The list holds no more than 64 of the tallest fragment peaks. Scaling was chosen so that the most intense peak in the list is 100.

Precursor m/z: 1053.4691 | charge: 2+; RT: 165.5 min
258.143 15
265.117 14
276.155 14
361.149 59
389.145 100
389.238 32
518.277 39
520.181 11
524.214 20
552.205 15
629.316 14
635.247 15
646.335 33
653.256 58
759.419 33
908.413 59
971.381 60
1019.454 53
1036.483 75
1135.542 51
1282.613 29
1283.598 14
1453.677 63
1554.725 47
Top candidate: (pyro)-QNYYTGNFVQC(mmts)LQEIEK
Confidence in the match: 0.99
Other contenders: none
Formula: C93H136N22O30S2 | Monoisotopic mass: 2104.9234 Da | Mass error: +0.1 ppm | Share of listed intensity explained: 97% | Protein match: Coatomer subunit epsilon (SEC28, P40509) | Protein's organism: Saccharomyces cerevisiae | Order taken from the database: Q1-Y3, G6-N7, E16-K17
Identified fragments: [(389.145, "b3"), (1036.483, "y8"), (1453.677, "y12"), (971.381, "b8"), (908.413, "y7"), (361.149, "a3"), (653.256, "b5"), (1019.454, "y8-NH3"), (1135.542, "y9"), (1554.725, "y13"), (518.277, "y4"), (759.419, "y6"), (646.335, "y5"), (389.238, "y3"), (1282.613, "y10"), (524.214, "a4"), (258.143, "y2-H2O"), (635.247, "b5-H2O"), (552.205, "b4"), (265.117, "internal YT"), (276.155, "y2"), (629.316, "y5-NH3")]

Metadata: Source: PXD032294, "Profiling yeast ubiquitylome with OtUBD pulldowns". The specimen is from Saccharomyces cerevisiae. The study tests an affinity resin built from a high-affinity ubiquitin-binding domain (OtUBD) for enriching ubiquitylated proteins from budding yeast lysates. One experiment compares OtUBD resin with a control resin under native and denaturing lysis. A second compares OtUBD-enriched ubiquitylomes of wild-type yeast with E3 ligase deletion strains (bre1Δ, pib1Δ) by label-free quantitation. The sample: material: whole cell lysate, affinity pulldown eluate; medium: YPD; time: mid-exponential phase. Enzymatic digestion was performed using trypsin. Recorded on Q Exactive.